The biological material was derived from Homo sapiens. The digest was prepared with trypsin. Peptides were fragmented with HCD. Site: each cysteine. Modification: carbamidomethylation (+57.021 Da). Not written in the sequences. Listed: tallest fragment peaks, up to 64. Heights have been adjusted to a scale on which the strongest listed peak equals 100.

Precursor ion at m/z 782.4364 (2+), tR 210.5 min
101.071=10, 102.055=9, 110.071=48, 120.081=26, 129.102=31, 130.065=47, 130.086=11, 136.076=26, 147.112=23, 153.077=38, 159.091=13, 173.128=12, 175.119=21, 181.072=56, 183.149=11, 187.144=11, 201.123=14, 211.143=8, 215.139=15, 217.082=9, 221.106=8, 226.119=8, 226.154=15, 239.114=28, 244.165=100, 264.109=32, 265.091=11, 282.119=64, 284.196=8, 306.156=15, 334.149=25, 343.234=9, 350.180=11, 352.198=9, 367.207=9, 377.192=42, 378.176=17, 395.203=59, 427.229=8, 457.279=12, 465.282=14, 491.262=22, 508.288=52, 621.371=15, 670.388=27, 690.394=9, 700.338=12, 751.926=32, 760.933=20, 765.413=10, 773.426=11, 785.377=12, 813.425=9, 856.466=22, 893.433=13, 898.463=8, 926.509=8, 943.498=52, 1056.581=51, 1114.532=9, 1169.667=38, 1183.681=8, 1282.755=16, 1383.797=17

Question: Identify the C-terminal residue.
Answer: It is lysine (K).

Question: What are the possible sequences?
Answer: (carb)-HTIIISWGGVNVPK
Estimated probability: 99%

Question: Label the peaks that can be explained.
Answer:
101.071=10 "?", 102.055=9 "?", 110.071=48 "immonium H", 120.081=26 "?", 129.102=31 "y1-H2O", 130.065=47 "?", 130.086=11 "y1-NH3", 136.076=26 "?", 147.112=23 "y1", 153.077=38 "a1", 159.091=13 "immonium W", 173.128=12 "internal-IS-CO", 175.119=21 "?", 181.072=56 "b1", 183.149=11 "?", 187.144=11 "internal-TI-CO", 201.123=14 "internal-IS", 211.143=8 "?", 215.139=15 "internal-TI", 217.082=9 "?", 221.106=8 "?", 226.119=8 "?", 226.154=15 "y2-H2O", 239.114=28 "?", 244.165=100 "y2", 264.109=32 "b2-H2O", 265.091=11 "?", 282.119=64 "b2", 284.196=8 "?", 306.156=15 "?", 334.149=25 "?", 343.234=9 "y3", 350.180=11 "?", 352.198=9 "?", 367.207=9 "a3", 377.192=42 "b3-H2O", 378.176=17 "?", 395.203=59 "b3", 427.229=8 "?", 457.279=12 "y4", 465.282=14 "?", 491.262=22 "?", 508.288=52 "b4", 621.371=15 "b5", 670.388=27 "y7", 690.394=9 "b6-H2O", 700.338=12 "?", 751.926=32 "?", 760.933=20 "?", 765.413=10 "?", 773.426=11 "p-H2O^2+", 785.377=12 "?", 813.425=9 "?", 856.466=22 "y8", 893.433=13 "?", 898.463=8 "?", 926.509=8 "?", 943.498=52 "y9", 1056.581=51 "y10", 1114.532=9 "?", 1169.667=38 "y11", 1183.681=8 "?", 1282.755=16 "y12", 1383.797=17 "y13"

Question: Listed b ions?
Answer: b1, b2, b3, b4 and b5.

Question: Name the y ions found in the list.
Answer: y1, y2, y3, y4, y7, y8, y9, y10, y11, y12 and y13.

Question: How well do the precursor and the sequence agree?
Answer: The calculated m/z is 782.4357, so the error is +0.9 ppm.

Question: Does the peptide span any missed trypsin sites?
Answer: The peptide contains none.